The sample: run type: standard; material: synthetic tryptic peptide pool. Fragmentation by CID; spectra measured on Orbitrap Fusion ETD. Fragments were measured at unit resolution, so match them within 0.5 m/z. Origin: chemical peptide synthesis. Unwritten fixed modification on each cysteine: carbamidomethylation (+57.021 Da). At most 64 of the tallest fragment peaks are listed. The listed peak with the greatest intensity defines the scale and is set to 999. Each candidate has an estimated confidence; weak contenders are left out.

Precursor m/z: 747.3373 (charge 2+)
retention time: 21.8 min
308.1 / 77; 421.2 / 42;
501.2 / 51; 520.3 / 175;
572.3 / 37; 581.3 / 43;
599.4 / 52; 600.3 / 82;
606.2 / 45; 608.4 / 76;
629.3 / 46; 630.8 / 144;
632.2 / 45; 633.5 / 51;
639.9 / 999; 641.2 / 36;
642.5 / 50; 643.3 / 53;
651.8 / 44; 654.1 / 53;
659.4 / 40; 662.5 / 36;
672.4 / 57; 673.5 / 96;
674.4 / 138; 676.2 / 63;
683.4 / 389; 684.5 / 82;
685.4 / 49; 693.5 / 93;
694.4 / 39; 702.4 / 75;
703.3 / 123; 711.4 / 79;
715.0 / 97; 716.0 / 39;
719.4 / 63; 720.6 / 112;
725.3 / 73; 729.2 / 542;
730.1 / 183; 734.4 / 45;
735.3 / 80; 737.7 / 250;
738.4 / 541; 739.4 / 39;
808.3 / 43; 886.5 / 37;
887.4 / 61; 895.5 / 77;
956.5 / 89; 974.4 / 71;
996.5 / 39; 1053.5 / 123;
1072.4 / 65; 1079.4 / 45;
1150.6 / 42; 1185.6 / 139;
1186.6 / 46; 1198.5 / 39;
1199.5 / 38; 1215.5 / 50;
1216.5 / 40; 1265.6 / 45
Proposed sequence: GASPGAGTSAGCPFEK (0.99)
Modified residues: only the fixed ones; Cleavages seen: 7 of 15; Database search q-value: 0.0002; Measured neutral mass: 1492.660 Da; Residues the ladder does not order: G1-A2, P4-A6, A10-C12, P13-K16
Annotation: 520.3 (y4+) | 808.3 (y7+ +AGC) | 895.5 (y8+ +S) | 996.5 (y9+ +T) | 1053.5 (y10+ +G) | 639.9 (y13++ +PGA) | 683.4 (y14++ +S) | 599.4 (b8+) | 974.4 (b12+) | 630.8 (y13-H2O++) | 674.4 (y14-H2O++) | 581.3 (b8-H2O+) | 956.5 (b12-H2O+) | 738.4 (precursor-H2O++)